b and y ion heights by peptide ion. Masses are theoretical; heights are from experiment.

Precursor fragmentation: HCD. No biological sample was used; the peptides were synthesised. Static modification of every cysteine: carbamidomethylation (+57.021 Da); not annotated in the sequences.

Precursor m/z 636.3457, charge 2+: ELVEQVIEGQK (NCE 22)
[147.1128,1400] y_1
[243.1339,5698] b_2
[275.1714,100] y_2
[332.1928,3401] y_3
[342.2024,1700] b_3
[401.2269,300] y_7^2
[461.2354,3798] y_4
[465.7482,1300] y_8^2
[471.2449,800] b_4
[515.2824,3100] y_9^2
[571.8244,400] y_10^2
[574.3195,5600] y_5
[599.3035,800] b_5
[673.3879,4799] y_6
[698.3719,1500] b_6
[801.4465,5698] y_7
[811.4560,800] b_7
[930.4891,9999] y_8
[940.4986,600] b_8
[1029.5575,6000] y_9
[1125.5786,500] b_10

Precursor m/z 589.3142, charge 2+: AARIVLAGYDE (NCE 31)
[143.0815,100] b_2
[148.0604,5297] y_1
[263.0874,9999] y_2
[299.1826,500] b_3
[376.7425,300] b_8^2
[412.2667,500] b_4
[426.1507,800] y_3
[483.1722,700] y_4
[511.3351,2800] b_5
[515.7877,300] b_10^2
[554.2093,900] y_5
[624.4191,4699] b_6
[667.2933,600] y_6
[695.4563,6298] b_7
[752.4777,7001] b_8
[915.5411,7099] b_9
[1030.5680,4099] b_10

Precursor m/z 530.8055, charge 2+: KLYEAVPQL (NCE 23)
[132.1019,800] y_1
[260.1605,300] y_2
[357.2133,6298] y_3
[401.2289,200] b_7^2
[405.2496,100] b_3
[456.2816,300] y_4
[465.2582,400] b_8^2
[534.2922,200] b_4
[605.3293,600] b_5
[704.3978,9999] b_6
[801.4505,600] b_7
[929.5091,1600] b_8

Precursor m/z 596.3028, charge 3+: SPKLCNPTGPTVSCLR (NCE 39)
[157.0972,2500] b_3^2
[175.1190,3701] y_1
[185.0921,2099] b_2
[288.2030,1000] y_2
[313.1870,1200] b_3
[350.6760,500] b_6^2
[416.7209,1000] y_7^2
[426.2711,1600] b_4
[445.2317,300] y_8^2
[448.2337,1000] y_3
[535.2657,7402] y_4
[586.3018,1800] b_5
[634.3341,4699] y_5
[700.3447,4899] b_6
[735.3818,5400] y_6
[832.4346,6401] y_7
[889.4560,9999] y_8
[955.4666,400] b_9
[990.5037,1400] y_9
[1087.5564,500] y_10

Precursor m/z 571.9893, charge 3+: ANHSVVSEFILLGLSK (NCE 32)
[147.1128,600] y_1
[234.1448,3000] y_2
[315.7129,200] y_6^2
[323.1462,700] b_3
[347.2289,800] y_3
[348.1772,100] b_7^2
[372.2549,200] y_7^2
[404.2504,6098] y_4
[410.1783,1000] b_4
[412.6985,600] b_8^2
[445.7891,200] y_8^2
[486.2327,900] b_9^2
[509.2467,1999] b_5
[517.3344,6601] y_5
[542.7747,300] b_10^2
[608.3151,2800] b_6
[630.4185,9999] y_6
[695.3471,700] b_7
[743.5026,3999] y_7
[824.3897,3401] b_8
[890.5710,1899] y_8
[971.4581,3899] b_9
[1019.6136,200] y_9
[1084.5422,1000] b_10
[1106.6456,300] y_10
[1197.6262,200] b_11

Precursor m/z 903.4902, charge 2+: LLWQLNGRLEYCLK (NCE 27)
[147.1128,3200] y_1
[227.1754,1999] b_2
[260.1969,4299] y_2
[413.2547,1600] b_3
[420.2275,3899] y_3
[541.3133,1100] b_4
[583.2908,3501] y_4
[693.8801,1000] b_11^2
[697.3665,2600] y_11^2
[712.3334,1500] y_5
[773.8954,2800] b_12^2
[790.4061,9999] y_12^2
[830.4374,1200] b_13^2
[846.9481,2400] y_13^2
[1038.5400,2300] y_8
[1094.6470,1200] b_9
[1152.5830,3701] y_9
[1223.6896,4499] b_10
[1265.6671,3701] y_10
[1386.7528,2099] b_11
[1393.7256,2800] y_11
[1546.7834,1700] b_12
[1579.8049,1600] y_12
[1659.8676,2199] b_13

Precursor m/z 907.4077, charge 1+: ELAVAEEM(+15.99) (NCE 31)
[166.0532,6601] y_1
[243.1339,3701] b_2
[295.0958,6801] y_2
[314.1711,9999] b_3
[413.2395,2900] b_4
[424.1384,1600] y_3
[484.2766,1899] b_5
[495.1755,4399] y_4
[594.2440,1500] y_5
[613.3192,1000] b_6
[665.2811,800] y_6
[742.3618,400] b_7

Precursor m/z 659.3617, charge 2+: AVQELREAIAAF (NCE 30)
[166.0863,9999] y_1
[171.1128,1400] b_2
[237.1234,7001] y_2
[299.1714,1300] b_3
[308.1605,1300] y_3
[413.7245,1700] b_7^2
[421.2445,400] y_4
[428.2140,400] b_4
[449.2431,6201] b_8^2
[492.2816,900] y_5
[505.7851,2700] b_9^2
[541.2980,1100] b_5
[777.4254,600] y_7
[826.4418,1400] b_7
[890.5094,700] y_8
[897.4789,8798] b_8
[1010.5629,7597] b_9
[1019.5520,1200] y_9
[1081.6000,7597] b_10
[1147.6106,1200] y_10
[1152.6372,3401] b_11